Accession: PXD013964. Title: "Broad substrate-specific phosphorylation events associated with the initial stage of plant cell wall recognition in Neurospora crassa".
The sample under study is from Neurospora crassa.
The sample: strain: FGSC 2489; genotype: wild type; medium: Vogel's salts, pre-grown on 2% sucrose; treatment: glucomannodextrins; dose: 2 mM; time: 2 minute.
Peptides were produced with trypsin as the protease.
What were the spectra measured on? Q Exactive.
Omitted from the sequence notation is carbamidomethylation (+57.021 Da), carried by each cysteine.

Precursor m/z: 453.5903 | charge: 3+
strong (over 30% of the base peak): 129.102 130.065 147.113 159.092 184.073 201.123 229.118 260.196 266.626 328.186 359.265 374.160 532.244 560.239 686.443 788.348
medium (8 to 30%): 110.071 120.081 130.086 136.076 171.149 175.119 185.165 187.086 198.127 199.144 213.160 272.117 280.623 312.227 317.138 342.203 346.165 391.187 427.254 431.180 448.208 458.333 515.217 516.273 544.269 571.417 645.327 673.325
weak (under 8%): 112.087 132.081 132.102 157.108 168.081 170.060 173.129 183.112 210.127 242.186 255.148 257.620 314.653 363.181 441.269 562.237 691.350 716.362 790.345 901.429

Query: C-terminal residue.
Lysine, symbol K.

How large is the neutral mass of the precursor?
From (m/z − 1.00728) × 3 we get 1357.749 Da.

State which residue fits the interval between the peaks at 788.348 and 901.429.
The gap equals 113.081 and corresponds to leucine or isoleucine (L/I), which has a residue mass of 113.084.

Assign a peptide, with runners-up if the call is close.
RCGWLDLVVLK - 0.99

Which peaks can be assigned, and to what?
b4 560.239, a4 532.244, internal DLV 328.186, y2 260.196, y1 147.113, b6 788.348, imm. W 159.092, b3 374.160, y6 686.443, y3 359.265, y1-H2O 129.102, y4 458.333, internal DLVV 427.254, y5 571.417, a3 346.165, y1-NH3 130.086, a5 645.327, b4++ 280.623, b2 317.138, internal LVV 312.227, b5 673.325, internal LDL 342.203, y2-H2O 242.186, imm. R-NH3 112.087, internal LDLV 441.269, b7 901.429